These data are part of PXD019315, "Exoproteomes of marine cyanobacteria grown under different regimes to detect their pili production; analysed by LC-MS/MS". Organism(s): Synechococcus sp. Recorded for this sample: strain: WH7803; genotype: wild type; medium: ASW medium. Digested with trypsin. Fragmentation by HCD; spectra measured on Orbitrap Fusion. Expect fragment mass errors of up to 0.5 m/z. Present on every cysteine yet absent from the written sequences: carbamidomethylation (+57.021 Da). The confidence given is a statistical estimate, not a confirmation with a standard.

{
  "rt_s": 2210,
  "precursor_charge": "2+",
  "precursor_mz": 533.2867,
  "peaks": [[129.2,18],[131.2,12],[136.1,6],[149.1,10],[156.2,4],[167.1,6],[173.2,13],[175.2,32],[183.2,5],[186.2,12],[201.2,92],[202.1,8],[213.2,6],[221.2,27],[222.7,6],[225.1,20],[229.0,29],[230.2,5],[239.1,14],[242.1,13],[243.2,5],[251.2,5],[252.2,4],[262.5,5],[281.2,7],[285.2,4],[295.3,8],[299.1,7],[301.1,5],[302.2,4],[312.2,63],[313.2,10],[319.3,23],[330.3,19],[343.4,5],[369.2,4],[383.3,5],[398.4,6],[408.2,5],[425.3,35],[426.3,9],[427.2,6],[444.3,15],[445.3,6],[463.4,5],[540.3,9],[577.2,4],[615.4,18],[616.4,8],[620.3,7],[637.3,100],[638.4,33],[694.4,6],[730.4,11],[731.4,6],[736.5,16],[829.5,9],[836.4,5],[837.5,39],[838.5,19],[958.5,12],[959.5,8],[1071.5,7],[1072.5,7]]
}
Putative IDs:
* DITVPDIHR	99%
PTMs: none | Mass error: -2.4 ppm | Bond coverage: 7 of 8 | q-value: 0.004
Assignments: {"y_1": 175.2, "a_2": 201.2, "b_2": 229.0, "y_2-NH3": 295.3, "y_2": 312.2, "y_5++": 319.3, "b_3": 330.3, "y_3-NH3": 408.2, "y_3": 425.3, "y_3 isotope": 426.3, "y_4": 540.3, "y_5-NH3": 620.3, "y_5": 637.3, "y_5 isotope": 638.4, "y_6": 736.5, "y_7": 837.5, "y_7 isotope": 838.5}